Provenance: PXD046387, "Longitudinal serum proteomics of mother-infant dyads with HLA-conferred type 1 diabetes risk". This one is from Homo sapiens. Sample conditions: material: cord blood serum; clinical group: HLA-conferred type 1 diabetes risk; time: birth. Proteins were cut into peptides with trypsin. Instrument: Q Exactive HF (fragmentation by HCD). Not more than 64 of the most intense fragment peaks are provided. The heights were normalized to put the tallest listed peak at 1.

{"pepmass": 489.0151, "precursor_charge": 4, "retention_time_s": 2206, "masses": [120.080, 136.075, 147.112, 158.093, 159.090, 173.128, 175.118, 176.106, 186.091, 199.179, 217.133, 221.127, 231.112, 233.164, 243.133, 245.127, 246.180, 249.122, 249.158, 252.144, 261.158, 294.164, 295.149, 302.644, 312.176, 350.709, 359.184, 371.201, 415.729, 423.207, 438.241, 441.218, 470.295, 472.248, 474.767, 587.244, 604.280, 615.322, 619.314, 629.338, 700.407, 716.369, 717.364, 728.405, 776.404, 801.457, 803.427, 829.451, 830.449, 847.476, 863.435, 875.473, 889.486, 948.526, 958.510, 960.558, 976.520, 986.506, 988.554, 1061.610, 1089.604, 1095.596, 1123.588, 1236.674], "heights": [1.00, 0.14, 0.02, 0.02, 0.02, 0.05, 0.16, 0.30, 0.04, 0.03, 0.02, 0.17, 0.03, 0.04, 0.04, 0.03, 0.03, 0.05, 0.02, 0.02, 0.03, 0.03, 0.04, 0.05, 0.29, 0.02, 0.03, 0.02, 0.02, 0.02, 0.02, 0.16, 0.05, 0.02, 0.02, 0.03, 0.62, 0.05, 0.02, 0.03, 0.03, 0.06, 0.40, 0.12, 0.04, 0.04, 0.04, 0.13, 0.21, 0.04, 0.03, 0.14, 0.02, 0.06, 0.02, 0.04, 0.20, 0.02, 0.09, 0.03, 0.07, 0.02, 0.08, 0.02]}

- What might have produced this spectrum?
  #1 FTVDRPFLFLIYEHR (confidence 99%)

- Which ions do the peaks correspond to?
  175.118 is y1 +R; 312.176 is y2 +H; 441.218 is y3 +E; 604.280 is y4 +Y; 302.644 is y4++; 717.364 is y5 +I; 359.184 is y5++; 830.449 is y6 +L; 415.729 is y6++; 803.427 is y12++; 249.122 is b2 +FT; 619.314 is b5 +VDR; 716.369 is b6 +P; 863.435 is b7 +F; 976.520 is b8 +L; 1123.588 is b9 +F; 1236.674 is b10 +L; 158.093 is y1-NH3; 294.164 is y2-H2O; 295.149 is y2-NH3; 423.207 is y3-H2O; 231.112 is b2-H2O; 958.510 is b8-H2O; 221.127 is a2; 948.526 is a8; 1095.596 is a9; 217.133 is internal-PF-CO; 233.164 is internal-FL-CO; 245.127 is internal-PF; 261.158 is internal-FL; 371.201 is internal-VDR; 472.248 is internal-TVDR; 120.080 is imm F; 136.075 is imm Y

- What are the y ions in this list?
  y1, y2, y3, y4, y5, y6 and y12.

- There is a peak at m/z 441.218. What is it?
  m/z 441.218: y3, the last 3 residues (EHR), charge 1+.